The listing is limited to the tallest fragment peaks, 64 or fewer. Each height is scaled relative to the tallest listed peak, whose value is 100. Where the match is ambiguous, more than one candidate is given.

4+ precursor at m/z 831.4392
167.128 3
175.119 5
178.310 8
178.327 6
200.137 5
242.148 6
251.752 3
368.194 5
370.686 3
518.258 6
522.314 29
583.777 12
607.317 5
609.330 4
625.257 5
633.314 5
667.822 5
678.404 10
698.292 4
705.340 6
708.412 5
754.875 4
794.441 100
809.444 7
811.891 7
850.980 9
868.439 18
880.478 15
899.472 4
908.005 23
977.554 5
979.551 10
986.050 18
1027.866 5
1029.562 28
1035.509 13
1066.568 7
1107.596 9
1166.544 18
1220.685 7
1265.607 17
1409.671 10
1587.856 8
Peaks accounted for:
- y1+, 175.119
- y4+, 522.314
- y6+, 678.404
- y7+, 809.444
- y8+, 880.478
- y9+, 979.551
- y10+, 1107.596
- y11+, 1220.685
- y15+, 1587.856
- y15++, 794.441
- y16++, 850.980
- y17++, 908.005
- y19++, 986.050
- y20++, 1029.562
- y29+++, 1027.866
- b2+, 242.148
- b5+, 607.317
- b9+, 1035.509
- b9++, 518.258
- b10+, 1166.544
- b10++, 583.777
- b11+, 1265.607
- b11++, 633.314
- b13+, 1409.671
- b13++, 705.340
- b14++, 754.875
- b15++, 811.891
- b16++, 868.439
- b12-H2O++, 667.822
- internal PAAQ, 368.194
- internal PAAQLQ, 609.330
ID: LQVEHPTTEMVSGVNLPAAQLQVAMGVPLHR
Match confidence: 99%
Other contenders: none found
Formula: C145H240N42O43S2
Theoretical neutral mass: 3321.7326 Da
Precursor mass error: -1.5 ppm
Share of listed intensity explained: 88%
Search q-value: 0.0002
Residues the ladder does not order: L1-Q2, V3-H5, P6-E9, P17-Q20, G26-V27, P28-H30

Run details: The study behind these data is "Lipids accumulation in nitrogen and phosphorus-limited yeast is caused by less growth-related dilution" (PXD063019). Species in the dataset: Yarrowia lipolytica and Rhodotorula toruloides. Recorded for this sample: strain: IFO0880; material: cells; method: label-free data-dependent acquisition, Orbitrap Fusion Lumos. Protein digestion was performed with trypsin. Ion dissociation was performed by HCD.